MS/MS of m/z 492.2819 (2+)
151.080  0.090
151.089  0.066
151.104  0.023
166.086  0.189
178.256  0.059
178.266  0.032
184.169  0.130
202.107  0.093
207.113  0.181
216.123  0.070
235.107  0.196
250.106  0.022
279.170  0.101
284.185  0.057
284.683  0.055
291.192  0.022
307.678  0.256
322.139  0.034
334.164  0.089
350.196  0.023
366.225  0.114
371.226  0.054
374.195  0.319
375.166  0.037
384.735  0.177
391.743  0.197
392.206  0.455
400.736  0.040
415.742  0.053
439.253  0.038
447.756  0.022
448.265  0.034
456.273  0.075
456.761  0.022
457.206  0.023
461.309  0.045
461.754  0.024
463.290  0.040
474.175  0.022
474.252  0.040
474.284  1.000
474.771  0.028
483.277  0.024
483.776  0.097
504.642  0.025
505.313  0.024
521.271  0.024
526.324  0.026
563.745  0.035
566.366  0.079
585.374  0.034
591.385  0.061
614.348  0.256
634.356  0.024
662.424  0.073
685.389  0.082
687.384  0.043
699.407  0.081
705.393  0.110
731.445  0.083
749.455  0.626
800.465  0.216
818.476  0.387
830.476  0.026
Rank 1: AYSAKIALF
Estimated confidence: 99%
Chemical formula: C48H74N10O12
Theoretical neutral mass: 982.5488 Da
Error: +0.5 ppm
Cleavages seen: 8 of 8
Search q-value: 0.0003
From protein: Dihydropyrimidine dehydrogenase [NADP(+)] (DPYD, Q12882)
Measured neutral mass: 982.549 Da
Order not fixed by the main ion series: none
Assigned peaks: {"y1": 166.086, "a2": 207.113, "b2": 235.107, "y2": 279.170, "b3": 322.139, "y7-H2O 2+": 366.225, "b4-H2O": 375.166, "b8-H2O 2+": 400.736, "y8-H2O 2+": 447.756, "y8 2+": 456.761, "y4": 463.290, "p-H2O 2+": 483.277, "b5": 521.271, "y5": 591.385, "b6": 634.356, "y6": 662.424, "b7-H2O": 687.384, "b7": 705.393, "y7-H2O": 731.445, "y7": 749.455, "b8-H2O": 800.465, "b8": 818.476}

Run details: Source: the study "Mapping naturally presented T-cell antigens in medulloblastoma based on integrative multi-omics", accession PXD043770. Origin (species): Homo sapiens. Recorded for this sample: material: brain tumor tissue; clinical group: medulloblastoma; extract: HLA class I immunoprecipitation (W6/32). No protease was used to prepare these peptides. MS2 spectra: CID, acquired on Orbitrap Fusion Lumos.